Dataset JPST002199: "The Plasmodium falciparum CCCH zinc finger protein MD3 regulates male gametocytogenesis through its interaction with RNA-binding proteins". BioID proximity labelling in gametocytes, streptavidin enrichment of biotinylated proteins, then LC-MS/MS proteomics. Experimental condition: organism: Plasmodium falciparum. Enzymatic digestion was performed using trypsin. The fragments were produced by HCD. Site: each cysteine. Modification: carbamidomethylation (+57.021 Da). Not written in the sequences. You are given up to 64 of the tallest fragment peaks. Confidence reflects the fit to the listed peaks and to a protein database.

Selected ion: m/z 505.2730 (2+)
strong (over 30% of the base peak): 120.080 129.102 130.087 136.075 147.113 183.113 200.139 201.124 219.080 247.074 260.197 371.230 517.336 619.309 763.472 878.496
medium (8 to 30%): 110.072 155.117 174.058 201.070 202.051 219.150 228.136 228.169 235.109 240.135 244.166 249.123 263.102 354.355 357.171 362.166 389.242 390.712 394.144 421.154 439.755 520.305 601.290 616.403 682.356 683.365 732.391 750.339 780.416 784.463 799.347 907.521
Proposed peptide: MDFVKELK
Chance of being right: 99%
Modified residues: none
Formula: C46H76N10O13S
Cleavages seen: 7 of 7
Residues the ladder does not order: none
Peaks accounted for:
ion	m/z
y1	147.113
y2	260.197
y3	389.242
y4	517.336
y5	616.403
y6	763.472
y7	878.496
y7++	439.755
b2	247.074
b3	394.144
b6	750.339
y1-H2O	129.102
y1-NH3	130.087
y3-H2O	371.230
a2	219.080
VK internal	228.169
DF-CO internal	235.109
DF internal	263.102
imm. F	120.080